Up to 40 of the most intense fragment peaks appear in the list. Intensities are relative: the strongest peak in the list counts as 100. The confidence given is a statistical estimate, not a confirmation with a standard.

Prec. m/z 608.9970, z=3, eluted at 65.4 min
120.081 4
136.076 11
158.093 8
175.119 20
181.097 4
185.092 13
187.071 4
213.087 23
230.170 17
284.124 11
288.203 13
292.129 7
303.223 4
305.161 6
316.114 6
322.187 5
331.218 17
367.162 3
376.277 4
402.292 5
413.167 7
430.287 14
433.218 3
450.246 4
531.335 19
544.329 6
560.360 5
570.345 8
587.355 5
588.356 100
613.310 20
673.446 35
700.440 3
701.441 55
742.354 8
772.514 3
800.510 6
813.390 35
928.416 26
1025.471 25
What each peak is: y1 +R (175.12); y2 +F (322.19); y3 +Q (450.25); y4 +Y (613.31); y5 +E (742.35); y6 +A (813.39); y7 +D (928.42); y8 +P (1025.47); b1 +(tmt)-T (331.22); b2 +V (430.29); b3 +T (531.34); b4 +G (588.36); b5 +L (701.44); b6 +V (800.51); y1-NH3 (158.09); y2-NH3 (305.16); y3-NH3 (433.22); b4-H2O (570.35); a1 (303.22); a2 (402.29); a4 (560.36); a5 (673.45); a6 (772.51); internal PD-CO (185.09); internal DA (187.07); internal PD (213.09); internal PDA (284.12); internal YQ (292.13); internal DAE (316.11); internal PDAE (413.17); F immonium (120.08); Y immonium (136.08); tag ion (230.17)
Possible sequences: {"(tmt)-TVTGLVPDAEYQFR": "secure, 99%"}
Formula: C80[13C]4H130N19[15N]O25 | Calculated monoisotopic mass: 1823.9621 Da | Error: +3.9 ppm | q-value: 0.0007 | Protein's organism: Mus musculus | Neutral mass: 1823.969 Da | Order not fixed by the main ion series: none

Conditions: Organism of origin: Mus musculus. Conditions of this sample: material: skeletal muscle. The digesting enzyme was trypsin. Instrument of acquisition: Q Exactive HF.